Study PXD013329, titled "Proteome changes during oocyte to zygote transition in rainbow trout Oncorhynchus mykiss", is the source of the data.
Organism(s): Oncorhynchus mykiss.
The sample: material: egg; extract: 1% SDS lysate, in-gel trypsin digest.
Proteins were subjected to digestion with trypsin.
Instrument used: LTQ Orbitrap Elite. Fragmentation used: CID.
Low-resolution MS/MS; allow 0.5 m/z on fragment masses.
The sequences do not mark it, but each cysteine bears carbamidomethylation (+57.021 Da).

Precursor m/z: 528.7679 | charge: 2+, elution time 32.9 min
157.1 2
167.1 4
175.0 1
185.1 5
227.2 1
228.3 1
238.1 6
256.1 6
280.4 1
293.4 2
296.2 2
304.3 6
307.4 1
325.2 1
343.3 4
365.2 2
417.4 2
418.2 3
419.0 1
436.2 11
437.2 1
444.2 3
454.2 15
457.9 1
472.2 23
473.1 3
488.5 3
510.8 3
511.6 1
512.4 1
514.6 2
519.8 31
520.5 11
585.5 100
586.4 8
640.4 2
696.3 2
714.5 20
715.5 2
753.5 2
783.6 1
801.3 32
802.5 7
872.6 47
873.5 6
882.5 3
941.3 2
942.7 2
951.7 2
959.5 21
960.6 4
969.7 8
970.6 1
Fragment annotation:
304.3: y2 +ER
488.5: y4 +AI
585.5: y5 +P
714.5: y6 +E
801.3: y7 +S
872.6: y8 +A
959.5: y9 +S
185.1: b2 +PS
256.1: b3 +A
343.3: b4 +S
472.2: b5 +E
882.5: b9
167.1: b2-H2O
238.1: b3-H2O
454.2: b5-H2O
444.2: a5
519.8: parent-H2O++
473.1: b5 isotope
586.4: y5 isotope
715.5: y6 isotope
802.5: y7 isotope
873.5: y8 isotope
960.6: y9 isotope
Possible peptides: {"PSASEPAIER": 0.90}
Chemical formula: C44H73N13O17; Error: -3.3 ppm; Intensity explained: 83%; Bonds covered: 8 of 9; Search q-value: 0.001; Observed mass: 1055.521 Da; Residues the ladder does not order: A7-I8